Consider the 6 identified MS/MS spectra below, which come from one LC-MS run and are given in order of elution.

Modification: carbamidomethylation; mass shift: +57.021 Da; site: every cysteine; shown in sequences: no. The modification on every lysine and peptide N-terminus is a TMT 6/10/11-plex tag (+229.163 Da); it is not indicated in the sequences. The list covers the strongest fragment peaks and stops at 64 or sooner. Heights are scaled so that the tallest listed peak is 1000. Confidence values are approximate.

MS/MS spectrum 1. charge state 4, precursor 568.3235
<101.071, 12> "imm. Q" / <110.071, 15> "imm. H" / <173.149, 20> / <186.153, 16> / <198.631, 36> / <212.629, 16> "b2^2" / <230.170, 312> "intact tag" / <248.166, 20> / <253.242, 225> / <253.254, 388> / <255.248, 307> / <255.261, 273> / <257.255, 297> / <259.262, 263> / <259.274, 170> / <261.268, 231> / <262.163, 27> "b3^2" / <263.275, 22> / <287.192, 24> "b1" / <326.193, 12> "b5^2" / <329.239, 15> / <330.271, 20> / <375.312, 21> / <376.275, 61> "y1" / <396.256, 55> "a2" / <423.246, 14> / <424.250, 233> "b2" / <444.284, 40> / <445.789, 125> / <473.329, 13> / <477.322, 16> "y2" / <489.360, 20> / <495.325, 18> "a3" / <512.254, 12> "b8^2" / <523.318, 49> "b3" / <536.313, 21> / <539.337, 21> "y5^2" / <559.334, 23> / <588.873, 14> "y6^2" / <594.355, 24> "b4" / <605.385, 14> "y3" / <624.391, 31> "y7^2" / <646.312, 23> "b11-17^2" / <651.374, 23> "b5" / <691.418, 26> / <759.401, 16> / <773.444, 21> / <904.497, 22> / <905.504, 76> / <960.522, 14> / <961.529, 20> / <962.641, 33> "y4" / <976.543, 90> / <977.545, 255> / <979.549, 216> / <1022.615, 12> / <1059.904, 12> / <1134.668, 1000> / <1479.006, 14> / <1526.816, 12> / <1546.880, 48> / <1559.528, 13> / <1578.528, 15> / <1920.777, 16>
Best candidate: GHVAGQEDAVDKQTK
Confidence in the match: 90%
Monoisotopic mass: 2269.2635 Da | Precursor mass error: +0.6 ppm | Species: Mytilus galloprovincialis

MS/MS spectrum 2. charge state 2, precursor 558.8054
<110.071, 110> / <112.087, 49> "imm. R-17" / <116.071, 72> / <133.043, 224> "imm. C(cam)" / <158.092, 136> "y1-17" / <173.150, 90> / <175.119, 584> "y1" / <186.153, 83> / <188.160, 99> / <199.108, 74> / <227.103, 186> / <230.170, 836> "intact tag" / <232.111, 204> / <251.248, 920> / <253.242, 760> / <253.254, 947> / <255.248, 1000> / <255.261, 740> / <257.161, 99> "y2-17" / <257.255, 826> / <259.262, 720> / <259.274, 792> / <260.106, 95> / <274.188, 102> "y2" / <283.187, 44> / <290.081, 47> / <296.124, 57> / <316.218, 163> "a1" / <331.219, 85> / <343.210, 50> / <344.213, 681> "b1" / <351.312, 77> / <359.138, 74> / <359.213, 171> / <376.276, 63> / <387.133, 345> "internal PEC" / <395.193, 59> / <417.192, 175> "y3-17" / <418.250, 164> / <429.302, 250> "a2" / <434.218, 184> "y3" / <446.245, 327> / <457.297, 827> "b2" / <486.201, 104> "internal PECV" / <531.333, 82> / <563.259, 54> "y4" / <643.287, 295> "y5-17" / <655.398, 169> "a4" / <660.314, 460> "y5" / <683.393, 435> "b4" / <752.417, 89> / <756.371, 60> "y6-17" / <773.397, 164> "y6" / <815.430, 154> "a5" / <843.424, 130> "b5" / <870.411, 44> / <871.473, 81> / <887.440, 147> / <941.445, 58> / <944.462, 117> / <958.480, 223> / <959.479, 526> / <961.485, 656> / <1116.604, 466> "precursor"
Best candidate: NLPECVR
Confidence in the match: 99%
Monoisotopic mass: 1115.5960 Da | Precursor mass error: +0.2 ppm | Species: Mytilus galloprovincialis

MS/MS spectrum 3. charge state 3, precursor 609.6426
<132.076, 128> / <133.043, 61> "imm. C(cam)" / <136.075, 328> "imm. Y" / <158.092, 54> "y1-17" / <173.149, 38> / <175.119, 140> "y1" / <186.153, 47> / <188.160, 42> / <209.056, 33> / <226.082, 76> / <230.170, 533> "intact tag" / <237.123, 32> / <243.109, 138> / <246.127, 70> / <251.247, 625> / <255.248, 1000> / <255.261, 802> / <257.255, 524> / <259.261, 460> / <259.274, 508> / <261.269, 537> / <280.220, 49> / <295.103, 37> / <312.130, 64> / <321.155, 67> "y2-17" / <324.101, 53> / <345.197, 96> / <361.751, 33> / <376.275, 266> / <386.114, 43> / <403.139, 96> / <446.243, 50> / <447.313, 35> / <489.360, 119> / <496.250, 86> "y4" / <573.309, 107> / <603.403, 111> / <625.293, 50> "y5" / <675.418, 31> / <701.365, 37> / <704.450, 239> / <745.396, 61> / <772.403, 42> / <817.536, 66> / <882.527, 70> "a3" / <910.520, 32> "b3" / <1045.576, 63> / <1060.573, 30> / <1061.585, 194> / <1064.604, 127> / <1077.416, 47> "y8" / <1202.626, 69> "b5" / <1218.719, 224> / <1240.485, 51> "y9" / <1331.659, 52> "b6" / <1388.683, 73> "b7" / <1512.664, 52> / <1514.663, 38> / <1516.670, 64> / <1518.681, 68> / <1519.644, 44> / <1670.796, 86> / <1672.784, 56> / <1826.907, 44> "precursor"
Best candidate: KYCYEEGTYR
Confidence in the match: 90%
Monoisotopic mass: 1825.9075 Da | Precursor mass error: -0.8 ppm | Species: Mytilus galloprovincialis

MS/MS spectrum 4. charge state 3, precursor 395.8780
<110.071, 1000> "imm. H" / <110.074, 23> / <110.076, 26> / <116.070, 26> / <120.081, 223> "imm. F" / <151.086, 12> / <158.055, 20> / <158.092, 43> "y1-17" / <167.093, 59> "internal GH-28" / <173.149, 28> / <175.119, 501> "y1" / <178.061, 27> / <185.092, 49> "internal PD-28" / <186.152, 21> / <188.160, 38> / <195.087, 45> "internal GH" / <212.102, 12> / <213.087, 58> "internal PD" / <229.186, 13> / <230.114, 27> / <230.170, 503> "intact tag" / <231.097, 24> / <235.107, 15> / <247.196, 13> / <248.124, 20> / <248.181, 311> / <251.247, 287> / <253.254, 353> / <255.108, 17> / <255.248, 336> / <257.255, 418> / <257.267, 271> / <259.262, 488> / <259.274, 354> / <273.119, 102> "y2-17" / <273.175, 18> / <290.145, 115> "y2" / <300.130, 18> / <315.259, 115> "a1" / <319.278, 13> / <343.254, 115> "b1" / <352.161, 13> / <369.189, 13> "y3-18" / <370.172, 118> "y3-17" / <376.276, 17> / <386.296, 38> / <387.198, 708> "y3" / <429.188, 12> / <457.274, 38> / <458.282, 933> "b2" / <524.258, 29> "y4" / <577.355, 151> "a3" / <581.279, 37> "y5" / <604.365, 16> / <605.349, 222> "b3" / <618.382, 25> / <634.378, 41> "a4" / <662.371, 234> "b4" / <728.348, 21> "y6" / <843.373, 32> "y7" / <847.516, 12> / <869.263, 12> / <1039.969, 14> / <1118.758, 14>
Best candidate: IDFGHPDR
Confidence in the match: 99%
Monoisotopic mass: 1184.6141 Da | Precursor mass error: -1.6 ppm | Species: Mytilus galloprovincialis

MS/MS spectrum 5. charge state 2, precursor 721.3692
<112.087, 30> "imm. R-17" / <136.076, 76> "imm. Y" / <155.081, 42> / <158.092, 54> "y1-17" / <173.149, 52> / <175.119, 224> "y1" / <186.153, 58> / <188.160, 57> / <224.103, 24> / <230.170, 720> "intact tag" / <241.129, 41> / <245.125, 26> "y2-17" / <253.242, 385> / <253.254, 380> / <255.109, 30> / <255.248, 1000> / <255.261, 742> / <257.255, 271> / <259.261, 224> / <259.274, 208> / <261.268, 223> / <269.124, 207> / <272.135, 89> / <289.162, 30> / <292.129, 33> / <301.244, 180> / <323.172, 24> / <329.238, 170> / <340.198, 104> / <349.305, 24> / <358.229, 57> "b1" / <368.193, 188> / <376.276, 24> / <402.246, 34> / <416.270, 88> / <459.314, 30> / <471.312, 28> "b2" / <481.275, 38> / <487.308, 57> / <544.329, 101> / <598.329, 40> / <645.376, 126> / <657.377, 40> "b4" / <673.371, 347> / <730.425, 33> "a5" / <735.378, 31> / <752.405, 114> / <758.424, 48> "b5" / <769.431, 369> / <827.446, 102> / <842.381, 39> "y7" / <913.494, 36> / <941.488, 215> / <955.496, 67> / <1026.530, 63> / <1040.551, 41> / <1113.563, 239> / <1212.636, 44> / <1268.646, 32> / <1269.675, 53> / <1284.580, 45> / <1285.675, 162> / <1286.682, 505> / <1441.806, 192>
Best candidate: QIEGTYQMSR
Confidence in the match: 90%
Monoisotopic mass: 1440.7234 Da | Precursor mass error: +0.3 ppm | Species: Mytilus galloprovincialis

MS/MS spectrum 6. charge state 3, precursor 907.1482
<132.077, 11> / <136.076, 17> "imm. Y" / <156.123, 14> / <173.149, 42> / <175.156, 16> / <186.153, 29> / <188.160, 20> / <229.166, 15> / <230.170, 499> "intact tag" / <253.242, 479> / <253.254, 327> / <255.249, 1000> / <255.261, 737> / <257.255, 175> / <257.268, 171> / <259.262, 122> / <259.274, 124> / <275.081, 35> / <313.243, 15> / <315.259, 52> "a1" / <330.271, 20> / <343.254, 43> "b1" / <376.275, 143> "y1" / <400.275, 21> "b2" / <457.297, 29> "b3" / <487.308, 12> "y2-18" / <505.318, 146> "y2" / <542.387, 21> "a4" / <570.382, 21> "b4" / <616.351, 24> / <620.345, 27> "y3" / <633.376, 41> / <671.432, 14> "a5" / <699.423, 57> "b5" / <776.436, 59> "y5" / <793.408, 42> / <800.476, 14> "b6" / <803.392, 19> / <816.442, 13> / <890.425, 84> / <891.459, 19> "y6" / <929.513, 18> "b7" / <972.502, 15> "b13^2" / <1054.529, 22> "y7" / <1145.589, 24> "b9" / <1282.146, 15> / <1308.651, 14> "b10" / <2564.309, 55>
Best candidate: LGGLETESEYKYDGVDEK
Confidence in the match: 99%
Monoisotopic mass: 2718.4208 Da | Precursor mass error: +0.7 ppm | Species: Mytilus galloprovincialis

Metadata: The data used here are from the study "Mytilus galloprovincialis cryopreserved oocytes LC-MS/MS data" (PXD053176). Sample from Mytilus galloprovincialis. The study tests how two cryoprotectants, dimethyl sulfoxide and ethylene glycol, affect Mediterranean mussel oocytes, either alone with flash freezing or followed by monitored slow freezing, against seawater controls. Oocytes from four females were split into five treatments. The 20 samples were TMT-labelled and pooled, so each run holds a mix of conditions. Sample conditions: material: oocytes; multiplexed conditions: seawater control, DMSO 1.5 M, ethylene glycol 1.5 M, each cryoprotectant with flash freezing or monitored slow freezing; fraction: 3. Enzyme: trypsin. Instrument for these spectra: LTQ Orbitrap Elite.